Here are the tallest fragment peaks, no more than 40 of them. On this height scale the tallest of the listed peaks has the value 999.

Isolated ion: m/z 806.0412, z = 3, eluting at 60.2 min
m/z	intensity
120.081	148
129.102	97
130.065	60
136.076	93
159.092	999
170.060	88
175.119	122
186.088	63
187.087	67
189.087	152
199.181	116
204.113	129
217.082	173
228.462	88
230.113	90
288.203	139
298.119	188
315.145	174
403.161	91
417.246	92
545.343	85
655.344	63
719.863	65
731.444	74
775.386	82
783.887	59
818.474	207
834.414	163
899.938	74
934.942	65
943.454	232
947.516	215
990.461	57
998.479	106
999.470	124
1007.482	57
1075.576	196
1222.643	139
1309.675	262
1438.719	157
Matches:
* SEWQSMTQESFQESSVKELR	99%
Mods: none
Elemental formula: C102H158N28O38S
Error: +0.2 ppm
Matched intensity: 79%
Species: Homo sapiens
Observed mass: 2415.102 Da
Ions assigned:
120.081	148	immonium F
129.102	97	?
130.065	60	?
136.076	93	?
159.092	999	immonium W
170.060	88	?
175.119	122	y1
186.088	63	?
187.087	67	?
189.087	152	a2
199.181	116	?
204.113	129	?
217.082	173	b2
228.462	88	?
230.113	90	internal-TQ
288.203	139	y2
298.119	188	?
315.145	174	internal-WQ
403.161	91	b3
417.246	92	y3
545.343	85	y4
655.344	63	y11²⁺
719.863	65	y12²⁺
731.444	74	y6
775.386	82	y13-NH3²⁺
783.887	59	y13²⁺
818.474	207	y7
834.414	163	y14²⁺
899.938	74	y15²⁺
934.942	65	y16-NH3²⁺
943.454	232	y16²⁺
947.516	215	y8
990.461	57	?
998.479	106	y17-H2O²⁺
999.470	124	?
1007.482	57	y17²⁺
1075.576	196	y9
1222.643	139	y10
1309.675	262	y11
1438.719	157	y12

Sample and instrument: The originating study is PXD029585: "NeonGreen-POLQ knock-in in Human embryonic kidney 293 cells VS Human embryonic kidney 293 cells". Sample from Homo sapiens. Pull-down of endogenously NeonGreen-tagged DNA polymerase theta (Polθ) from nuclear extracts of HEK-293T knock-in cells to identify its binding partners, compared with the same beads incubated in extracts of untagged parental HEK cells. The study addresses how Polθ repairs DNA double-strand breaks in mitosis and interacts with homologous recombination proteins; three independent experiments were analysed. The digest was prepared with trypsin. The spectra come from Orbitrap Exploris 480, and fragmentation was by HCD.